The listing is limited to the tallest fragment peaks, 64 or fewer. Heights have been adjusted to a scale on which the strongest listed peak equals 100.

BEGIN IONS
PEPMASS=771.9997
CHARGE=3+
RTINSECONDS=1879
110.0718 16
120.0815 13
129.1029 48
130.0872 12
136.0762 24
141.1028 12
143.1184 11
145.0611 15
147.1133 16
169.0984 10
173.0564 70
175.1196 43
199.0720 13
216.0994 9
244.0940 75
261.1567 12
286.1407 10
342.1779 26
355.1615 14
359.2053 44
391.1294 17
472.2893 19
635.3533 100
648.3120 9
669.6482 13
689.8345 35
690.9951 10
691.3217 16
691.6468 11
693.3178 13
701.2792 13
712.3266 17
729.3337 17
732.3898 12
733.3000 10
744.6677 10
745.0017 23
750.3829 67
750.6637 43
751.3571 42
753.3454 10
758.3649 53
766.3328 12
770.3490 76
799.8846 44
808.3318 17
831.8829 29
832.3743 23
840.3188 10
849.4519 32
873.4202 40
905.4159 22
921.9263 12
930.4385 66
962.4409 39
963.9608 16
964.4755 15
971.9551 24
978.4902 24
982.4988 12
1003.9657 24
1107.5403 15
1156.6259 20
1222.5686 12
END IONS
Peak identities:
* 635.3533 = y5
* 244.0940 = b3
* 173.0564 = b2
* 750.3829 = y6
* 930.4385 = y15-CH4SO 2+
* 758.3649 = y12 2+
* 359.2053 = y3
* 799.8846 = y13-CH4SO 2+
* 175.1196 = y1
* 873.4202 = y14-CH4SO 2+
* 962.4409 = y15 2+
* 689.8345 = y11 2+
* 849.4519 = y7
* 831.8829 = y13 2+
* 342.1779 = y3-NH3
* 978.4902 = y8
* 136.0762 = imm Y
* 905.4159 = y14 2+
* 472.2893 = y4
* 391.1294 = b4
* 110.0718 = imm H
* 1107.5403 = y9
* 145.0611 = a2
* 120.0815 = imm F
* 1222.5686 = y10
* 766.3328 = p-NH3 3+
* 216.0994 = a3
Proposed peptides:
- DGAM(+15.99)NFM(+15.99)HRDEEVDYLPSR - firm, 99%
Elemental formula: C96H144N28O35S2 | Calculated mass: 2312.9790 Da | Mass error: -0.8 ppm | Explained intensity: 59% | Bonds covered: 16 of 18 | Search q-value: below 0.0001 | Order not fixed by the main ion series: D1-G2, P17-S18

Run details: Digestion enzyme: trypsin. Spectra were acquired by HCD fragmentation.